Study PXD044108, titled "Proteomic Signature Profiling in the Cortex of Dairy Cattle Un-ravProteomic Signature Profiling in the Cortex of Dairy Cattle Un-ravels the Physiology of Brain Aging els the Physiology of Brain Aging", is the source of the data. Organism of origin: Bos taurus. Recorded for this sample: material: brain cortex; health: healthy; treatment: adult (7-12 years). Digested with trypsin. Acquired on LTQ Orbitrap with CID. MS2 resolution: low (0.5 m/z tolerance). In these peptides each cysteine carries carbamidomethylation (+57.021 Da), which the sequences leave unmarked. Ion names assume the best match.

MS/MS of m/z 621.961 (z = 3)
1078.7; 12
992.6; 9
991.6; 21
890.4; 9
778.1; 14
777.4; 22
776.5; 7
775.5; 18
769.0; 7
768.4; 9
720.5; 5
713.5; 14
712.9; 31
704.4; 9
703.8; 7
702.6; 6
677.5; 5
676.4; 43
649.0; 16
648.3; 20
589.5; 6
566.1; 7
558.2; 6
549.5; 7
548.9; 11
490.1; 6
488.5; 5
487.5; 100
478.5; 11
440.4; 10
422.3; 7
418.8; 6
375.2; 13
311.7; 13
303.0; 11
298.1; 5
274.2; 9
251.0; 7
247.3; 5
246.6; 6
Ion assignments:
418.8: y6(2+)
548.9: y8(2+)
648.3: y10(2+)
712.9: y11(2+)
777.4: y12(2+)
440.4: b4
768.4: b7
720.5: y5-17
703.8: y11-18(2+)
422.3: b4-18
311.7: y4(2+) or b6-18(2+)
Leading candidate: (-17.03)-QAKEEAQMEVDQYRR
Certainty: 0.99
Modified residues: cyclisation to pyroglutamate on the N-terminus
Formula: C77H122N24O28S
Monoisotopic mass: 1862.8581 Da
Explained intensity: 27%
Bonds covered: 5 of 14
Taxon: Bos taurus